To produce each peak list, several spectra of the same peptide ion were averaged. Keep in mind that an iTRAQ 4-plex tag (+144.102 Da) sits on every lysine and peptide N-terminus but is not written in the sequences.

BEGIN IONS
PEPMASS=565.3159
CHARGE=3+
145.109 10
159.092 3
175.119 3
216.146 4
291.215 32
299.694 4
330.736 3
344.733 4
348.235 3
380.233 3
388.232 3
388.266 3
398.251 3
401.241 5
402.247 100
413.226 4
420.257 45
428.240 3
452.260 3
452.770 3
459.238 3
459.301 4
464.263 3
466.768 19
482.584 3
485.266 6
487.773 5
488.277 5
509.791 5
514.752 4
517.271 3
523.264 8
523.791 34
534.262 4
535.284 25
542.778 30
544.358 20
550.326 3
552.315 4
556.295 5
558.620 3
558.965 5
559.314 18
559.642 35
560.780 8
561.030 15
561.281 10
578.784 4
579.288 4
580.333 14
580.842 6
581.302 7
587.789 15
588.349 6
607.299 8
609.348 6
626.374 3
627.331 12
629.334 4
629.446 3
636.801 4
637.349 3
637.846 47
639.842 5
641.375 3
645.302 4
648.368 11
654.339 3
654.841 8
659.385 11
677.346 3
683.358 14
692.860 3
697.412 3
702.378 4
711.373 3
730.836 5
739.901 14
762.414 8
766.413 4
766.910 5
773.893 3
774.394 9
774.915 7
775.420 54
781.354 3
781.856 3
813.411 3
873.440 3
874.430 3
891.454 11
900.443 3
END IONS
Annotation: 291.215 -> y1; 420.257 -> y2; 535.284 -> y3; 648.368 -> y4; 762.414 -> y5; 891.454 -> y6; 639.842 -> y8^2; 683.358 -> y9^2; 739.901 -> y10^2; 216.146 -> b1; 344.733 -> b4^2; 402.247 -> b5^2; 466.768 -> b6^2; 523.791 -> b7^2; 580.333 -> b8^2; 637.846 -> b9^2; 517.271 -> y3-H2O; 873.440 -> y6-H2O; 874.430 -> y6-NH3; 398.251 -> b3-H2O; 629.334 -> b9-NH3^2; 388.266 -> a3; 559.314 -> parent-H2O^3; 559.642 -> parent-NH3^3; 388.232 -> internal KD; 588.349 -> internal LSKD; 145.109 -> intact tag; 580.842 -> b8^2 13C
Interpretation: ALSKDENLDEK (0.99)
Calculated mass: 1692.9259 Da; Share of listed intensity explained: 54%; Backbone bonds with an ion: 10 of 10

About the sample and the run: Species of origin: Plasmodium falciparum. The fragmentation method was HCD.